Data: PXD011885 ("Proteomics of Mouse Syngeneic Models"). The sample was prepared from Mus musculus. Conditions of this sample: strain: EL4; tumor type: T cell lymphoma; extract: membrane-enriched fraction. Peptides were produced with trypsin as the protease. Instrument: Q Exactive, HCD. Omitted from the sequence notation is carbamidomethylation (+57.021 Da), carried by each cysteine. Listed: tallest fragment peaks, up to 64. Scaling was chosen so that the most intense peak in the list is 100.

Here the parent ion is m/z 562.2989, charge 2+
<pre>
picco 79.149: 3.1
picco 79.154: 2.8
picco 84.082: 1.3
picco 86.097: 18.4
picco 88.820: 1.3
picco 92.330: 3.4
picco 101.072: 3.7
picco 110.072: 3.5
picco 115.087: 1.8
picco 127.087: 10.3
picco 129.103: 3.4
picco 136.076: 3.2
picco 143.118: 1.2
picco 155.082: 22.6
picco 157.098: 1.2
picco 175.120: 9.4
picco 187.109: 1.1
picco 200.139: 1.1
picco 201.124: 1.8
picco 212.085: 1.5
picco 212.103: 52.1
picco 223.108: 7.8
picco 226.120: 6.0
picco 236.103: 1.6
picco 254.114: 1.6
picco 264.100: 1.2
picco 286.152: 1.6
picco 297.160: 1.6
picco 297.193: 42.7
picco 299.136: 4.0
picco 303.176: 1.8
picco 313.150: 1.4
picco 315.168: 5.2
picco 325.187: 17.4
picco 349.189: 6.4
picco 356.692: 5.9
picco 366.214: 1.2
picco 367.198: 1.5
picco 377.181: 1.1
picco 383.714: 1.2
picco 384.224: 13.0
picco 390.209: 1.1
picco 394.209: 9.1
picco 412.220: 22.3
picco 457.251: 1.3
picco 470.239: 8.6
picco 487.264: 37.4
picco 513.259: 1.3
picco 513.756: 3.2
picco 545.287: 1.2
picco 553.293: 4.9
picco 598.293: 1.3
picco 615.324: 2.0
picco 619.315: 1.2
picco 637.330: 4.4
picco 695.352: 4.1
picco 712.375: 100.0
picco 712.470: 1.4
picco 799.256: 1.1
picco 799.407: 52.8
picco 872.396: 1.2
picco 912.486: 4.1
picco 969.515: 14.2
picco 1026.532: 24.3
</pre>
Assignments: 86.10 L/I immonium | 101.07 Q immonium | 127.09 a2 | 155.08 b2 | 175.12 y1 | 201.12 internal LS | 212.10 b3 | 226.12 internal PQ | 286.15 y2-17 | 297.19 a4 | 303.18 y2 | 313.15 internal SPQ | 315.17 internal GGLS | 325.19 b4 | 356.69 y6^2 | 384.22 a5 | 390.21 y3 | 394.21 b5-18 | 412.22 b5 | 470.24 y4-17 | 487.26 y4 | 553.29 p-18^2 | 598.29 y5-17 | 615.32 y5 | 619.32 b7-18 | 637.33 b7 | 695.35 y6-17 | 712.38 y6 | 799.41 y7 | 912.49 y8 | 969.52 y9 | 1026.53 y10
Peptide: PGGLSPQPSQR (99%)
Modifications: none | Precursor error: +4.5 ppm | Share of listed intensity explained: 88% | Cleavages seen: 10 of 10 | Organism: Mus musculus | Neutral mass: 1122.583 Da